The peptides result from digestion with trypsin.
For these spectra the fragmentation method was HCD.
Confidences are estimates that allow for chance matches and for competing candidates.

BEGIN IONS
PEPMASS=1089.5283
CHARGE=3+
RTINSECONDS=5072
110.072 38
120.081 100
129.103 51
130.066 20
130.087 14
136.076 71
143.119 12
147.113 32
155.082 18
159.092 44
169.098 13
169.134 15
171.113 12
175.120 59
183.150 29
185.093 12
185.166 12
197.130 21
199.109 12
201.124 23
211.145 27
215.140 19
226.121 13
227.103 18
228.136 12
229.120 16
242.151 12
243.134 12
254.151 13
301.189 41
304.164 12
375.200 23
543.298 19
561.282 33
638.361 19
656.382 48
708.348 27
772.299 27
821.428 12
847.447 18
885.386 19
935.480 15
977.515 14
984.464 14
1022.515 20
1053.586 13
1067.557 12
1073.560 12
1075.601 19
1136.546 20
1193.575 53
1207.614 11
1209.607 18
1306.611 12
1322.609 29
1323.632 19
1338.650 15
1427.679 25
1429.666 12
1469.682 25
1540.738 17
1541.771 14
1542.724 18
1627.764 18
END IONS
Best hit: KEWVLPEIDSDDIVSAFEGNSNLFWAER (confidence 0.99)
Modifications: none | Formula: C148H216N36O48 | Calculated monoisotopic mass: 3265.5568 Da | Precursor mass error: +1.9 ppm | Intensity explained: 53% | Backbone bonds with an ion: 17 of 27
Explained peaks: 175.120 y1; 304.164 y2; 375.200 y3; 561.282 y4; 708.348 y5; 821.428 y6; 935.480 y7; 1022.515 y8; 1136.546 y9; 1193.575 y10; 1322.609 y11; 1469.682 y12; 1627.764 y14; 543.298 b4; 656.382 b5; 1427.679 b12; 1540.738 b13; 638.361 b5-18; 183.150 internal LP-28; 199.109 internal PE-28; 201.124 internal ID-28; 211.145 internal LP; 215.140 internal EI-28; 227.103 internal PE; 228.136 internal NL; 229.120 internal ID; 243.134 internal EI; 120.081 Imm-F; 159.092 Imm-W